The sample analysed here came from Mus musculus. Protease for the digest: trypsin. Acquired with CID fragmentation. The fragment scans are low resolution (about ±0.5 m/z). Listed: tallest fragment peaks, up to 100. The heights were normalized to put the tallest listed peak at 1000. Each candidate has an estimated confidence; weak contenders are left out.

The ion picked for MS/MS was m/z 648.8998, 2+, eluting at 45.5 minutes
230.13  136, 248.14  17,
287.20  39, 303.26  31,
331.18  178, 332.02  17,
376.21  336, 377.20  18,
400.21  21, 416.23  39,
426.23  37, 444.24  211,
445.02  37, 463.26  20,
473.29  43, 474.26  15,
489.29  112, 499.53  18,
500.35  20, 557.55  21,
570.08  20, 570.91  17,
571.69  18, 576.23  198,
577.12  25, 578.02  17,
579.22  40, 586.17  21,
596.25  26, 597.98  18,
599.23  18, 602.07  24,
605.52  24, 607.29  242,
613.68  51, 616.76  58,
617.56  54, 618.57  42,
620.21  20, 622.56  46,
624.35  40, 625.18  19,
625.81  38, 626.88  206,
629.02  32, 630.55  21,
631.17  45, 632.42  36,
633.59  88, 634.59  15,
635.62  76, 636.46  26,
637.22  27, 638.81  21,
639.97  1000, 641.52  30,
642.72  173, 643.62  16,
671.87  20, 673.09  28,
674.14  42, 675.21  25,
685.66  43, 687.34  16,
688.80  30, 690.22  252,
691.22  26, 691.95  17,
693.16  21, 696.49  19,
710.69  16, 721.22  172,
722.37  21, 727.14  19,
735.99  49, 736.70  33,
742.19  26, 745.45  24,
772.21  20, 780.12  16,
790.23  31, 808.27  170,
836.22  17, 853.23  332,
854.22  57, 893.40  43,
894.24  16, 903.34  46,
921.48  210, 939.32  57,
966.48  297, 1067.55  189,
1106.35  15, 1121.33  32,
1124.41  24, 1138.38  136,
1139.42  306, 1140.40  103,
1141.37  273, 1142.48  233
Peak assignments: y1 (376.21) | y2 (489.29) | y3 (576.23) | y4 (690.22) | y5 (853.23) | y6 (966.48) | b1 (331.18) | b2 (444.24) | b3 (607.29) | b4 (721.22) | b5 (808.27) | b6 (921.48) | b2-H2O (426.23) | b6-H2O (903.34) | a2 (416.23) | a3 (579.22) | prec-H2O++ (639.97) | y1 isotope (377.20) | y3 isotope (577.12) | y4 isotope (691.22) | b4 isotope (722.37) | y5 isotope (854.22)
First choice: [TMT6plex]-TLYNSIK[TMT6plex]
Reliability: almost certain
PTMs: a TMT 6/10/11-plex tag on the N-terminus and a TMT 6/10/11-plex tag on K7
Formula: C54[13C]8H103N11[15N]2O16
Calculated monoisotopic mass: 1295.7855 Da
Cleavages seen: 6 of 6
Neutral mass: 1295.785 Da
Order taken from the database: none